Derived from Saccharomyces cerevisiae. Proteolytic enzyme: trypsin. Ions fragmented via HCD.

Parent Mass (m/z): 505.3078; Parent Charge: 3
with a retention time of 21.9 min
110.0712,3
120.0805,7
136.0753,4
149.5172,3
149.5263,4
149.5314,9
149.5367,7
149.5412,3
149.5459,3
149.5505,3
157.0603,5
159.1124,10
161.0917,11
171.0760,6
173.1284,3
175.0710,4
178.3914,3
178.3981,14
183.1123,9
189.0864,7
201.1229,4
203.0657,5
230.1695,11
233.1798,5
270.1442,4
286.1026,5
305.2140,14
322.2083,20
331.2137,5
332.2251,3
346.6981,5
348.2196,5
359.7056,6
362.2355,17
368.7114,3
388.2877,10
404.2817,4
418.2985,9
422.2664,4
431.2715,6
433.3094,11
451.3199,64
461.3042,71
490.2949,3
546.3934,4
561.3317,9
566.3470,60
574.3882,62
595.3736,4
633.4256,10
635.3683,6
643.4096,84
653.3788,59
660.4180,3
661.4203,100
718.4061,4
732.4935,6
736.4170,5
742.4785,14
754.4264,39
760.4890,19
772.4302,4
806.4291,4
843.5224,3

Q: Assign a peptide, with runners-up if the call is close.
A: [TMTpro]-GVLSVTSDK[TMTpro], probability 99%

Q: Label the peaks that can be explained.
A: int. TS-CO (161.0917), int. TS-H2O (171.0760), int. LS-CO (173.1284), int. SD-CO (175.0710), int. LS-H2O (183.1123), int. TS (189.0864), int. LS (201.1229), int. SD (203.0657), intact tag (305.2140), b1 (362.2355), y4-H2O++ (368.7114), a2 (433.3094), y1 (451.3199), b2 (461.3042), a3 (546.3934), y2 (566.3470), b3 (574.3882), a4 (633.4256), y3-H2O (635.3683), b4-H2O (643.4096), y3 (653.3788), b4 (661.4203), a5 (732.4935), y4-H2O (736.4170), b5-H2O (742.4785), y4 (754.4264), b5 (760.4890), b6-H2O (843.5224)

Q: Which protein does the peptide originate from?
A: Protein YGP1 (YGP1, P38616), residues 177 to 185.

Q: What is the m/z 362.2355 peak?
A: The ion b1 accounts for m/z 362.2355: the first residue (G), charge 1+.

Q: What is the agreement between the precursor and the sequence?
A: The calculated value is m/z 505.3076, and the resulting error is +0.5 ppm.